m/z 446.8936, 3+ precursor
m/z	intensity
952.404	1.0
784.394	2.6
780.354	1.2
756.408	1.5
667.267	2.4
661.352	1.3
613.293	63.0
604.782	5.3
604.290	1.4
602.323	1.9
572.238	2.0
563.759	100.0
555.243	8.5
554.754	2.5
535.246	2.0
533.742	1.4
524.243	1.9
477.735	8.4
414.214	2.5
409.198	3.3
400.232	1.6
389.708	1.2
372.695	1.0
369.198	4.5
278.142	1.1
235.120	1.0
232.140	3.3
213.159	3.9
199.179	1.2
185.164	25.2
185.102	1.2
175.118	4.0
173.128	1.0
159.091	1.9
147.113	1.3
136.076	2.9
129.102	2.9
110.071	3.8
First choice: LVGDRNEWHGR, very high
Formula: C57H87N21O17
Monoisotopic mass: 1337.6589 Da
Backbone bonds with an ion: 8 of 10
Species: Homo sapiens
Residues the ladder does not order: R5-E7
Annotation:
| m/z | ion |
|---|---|
| 175.118 | y1 +R |
| 232.140 | y2 +G |
| 369.198 | y3 +H |
| 185.102 | y3++ |
| 278.142 | y4++ +W |
| 477.735 | y7++ +RNE |
| 535.246 | y8++ +D |
| 563.759 | y9++ +G |
| 613.293 | y10++ +V |
| 409.198 | y10+++ |
| 213.159 | b2 +LV |
| 784.394 | b7 |
| 780.354 | y6-H2O |
| 554.754 | y9-H2O++ |
| 555.243 | y9-NH3++ |
| 604.290 | y10-H2O++ |
| 604.782 | y10-NH3++ |
| 185.164 | a2 |
| 110.071 | H immonium |
| 159.091 | W immonium |

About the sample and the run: The sample was obtained from Homo sapiens. Enzymatic digestion was performed using trypsin. Dissociation method: HCD.